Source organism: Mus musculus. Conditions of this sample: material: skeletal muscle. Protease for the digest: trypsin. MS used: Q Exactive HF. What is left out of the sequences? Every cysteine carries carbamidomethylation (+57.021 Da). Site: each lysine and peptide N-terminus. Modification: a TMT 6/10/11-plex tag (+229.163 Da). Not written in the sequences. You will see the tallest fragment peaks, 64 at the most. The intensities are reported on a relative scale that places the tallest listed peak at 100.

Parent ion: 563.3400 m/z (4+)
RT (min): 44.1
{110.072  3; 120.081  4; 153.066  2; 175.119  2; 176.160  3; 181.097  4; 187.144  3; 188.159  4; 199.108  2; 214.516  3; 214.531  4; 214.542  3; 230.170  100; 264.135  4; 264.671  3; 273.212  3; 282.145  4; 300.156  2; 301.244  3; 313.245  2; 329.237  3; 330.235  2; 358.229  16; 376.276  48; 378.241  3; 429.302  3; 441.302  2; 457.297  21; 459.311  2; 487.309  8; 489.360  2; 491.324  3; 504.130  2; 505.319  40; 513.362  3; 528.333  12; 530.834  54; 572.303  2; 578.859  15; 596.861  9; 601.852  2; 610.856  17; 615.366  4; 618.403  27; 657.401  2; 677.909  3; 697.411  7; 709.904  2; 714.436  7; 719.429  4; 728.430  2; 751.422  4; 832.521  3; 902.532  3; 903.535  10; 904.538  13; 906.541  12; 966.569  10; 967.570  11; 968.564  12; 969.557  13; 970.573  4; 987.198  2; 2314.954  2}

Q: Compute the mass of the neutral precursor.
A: Mass (neutral) 2249.331 Da, computed as (m/z − 1.00728) × 4.

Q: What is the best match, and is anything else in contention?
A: QVASM(+15.99)TKPTTIIEK, near certain, 99%

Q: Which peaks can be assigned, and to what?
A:
ion	m/z
y1	376.28
y2	505.32
y3	618.40
b1	358.23
b2	457.30
b3	528.33
b4	615.37
b7^2	610.86
b9^2	709.90
y2-H2O	487.31
b7-H2O^2	601.85
b10-H2O^2	751.42
a1	330.24
a2	429.30
internal PTT-H2O	282.15
internal PTT	300.16
intact tag	230.17

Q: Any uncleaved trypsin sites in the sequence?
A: No missed cleavages.

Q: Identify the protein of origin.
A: Fatty acid-binding protein, heart (Fabp3, P11404), residues 32 to 45.